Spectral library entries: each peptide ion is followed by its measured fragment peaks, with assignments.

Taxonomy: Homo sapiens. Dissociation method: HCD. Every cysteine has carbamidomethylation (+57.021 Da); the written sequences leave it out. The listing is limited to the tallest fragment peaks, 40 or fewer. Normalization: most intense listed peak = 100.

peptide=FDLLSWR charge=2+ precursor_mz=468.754
120.08 90 imm. F
130.07 3
132.08 2
146.10 3
158.09 6 y1-NH3
159.09 7 imm. W
172.08 3
175.12 33 y1
187.09 3
190.09 2
191.12 12
199.18 10 internal-LL-CO
201.12 4 internal-LS
217.10 55
227.18 3 internal-LL
229.12 3 internal-DL
235.11 32 a2
246.13 8 internal-SW-CO
263.10 45 b2
274.12 13 internal-SW
296.20 2
327.15 3
330.18 9
344.17 11 y2-NH3
361.20 11 y2
376.19 9 b3
383.18 2
398.25 3
413.20 4
431.21 8 y3-NH3
443.27 7
448.23 82 y3
543.31 6 y4-H2O
544.30 6 y4-NH3
561.32 74 y4
656.39 4 y5-H2O
657.38 4 y5-NH3
674.40 100 y5
771.42 3 y6-H2O
789.43 32 y6
Match confidence: almost certain, 99%

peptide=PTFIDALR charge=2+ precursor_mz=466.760
120.08 23 imm. F
136.08 2
158.09 6 y1-NH3
159.09 2
169.13 29
171.11 39 a2
173.13 2
175.12 20 y1
181.10 17 b2-H2O
199.11 21 b2
217.14 26
221.13 5 internal-TF-CO
233.16 6
245.13 17
249.12 8 internal-TF
271.18 3 y2-NH3
276.17 38
288.20 3 y2
300.15 5 internal-IDA
328.16 12 b3-H2O
346.18 8 b3
359.24 34 y3
391.19 7
454.98 5
474.27 42 y4
577.27 23
587.35 43 y5
633.30 4
640.35 3
663.31 5
690.36 42
734.42 100 y6
746.37 2
782.39 4
810.37 6
817.45 6 y7-H2O
821.39 11
835.46 84 y7
845.45 10
860.42 2
Match confidence: highly likely, 90%

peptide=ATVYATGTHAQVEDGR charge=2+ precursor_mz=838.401
136.08 12 imm. Y
155.08 7 b2-H2O
173.09 11 b2
209.13 6
232.14 100 y2
235.14 8 internal-VY-CO
254.15 54 b3-H2O
263.14 8 internal-VY
272.16 7 b3
318.14 6
347.17 19 y3
389.18 6
407.23 7 a4
417.21 11 b4-H2O
435.22 10 b4
456.22 8 y8^2
476.21 17 y4
488.25 7 b5-H2O
535.25 7 y10^2
575.28 16 y5
585.78 15 y11^2
612.29 6 y12-H2O^2
621.29 18 y12^2
685.32 11 y6-H2O
686.31 7 y6-NH3
694.32 7 y13-NH3^2
702.82 21 y13^2
703.33 37 y6
752.36 10 y14^2
774.37 42 y7
829.40 8 parent-H2O^2
829.90 10 parent-H2O^2 13C
911.43 38 y8
973.47 8 b10
1012.47 16 y9
1069.50 50 y10
1170.54 53 y11
1241.58 34 y12
1404.64 16 y13
1444.66 9 b14
Match confidence: almost certain, 99%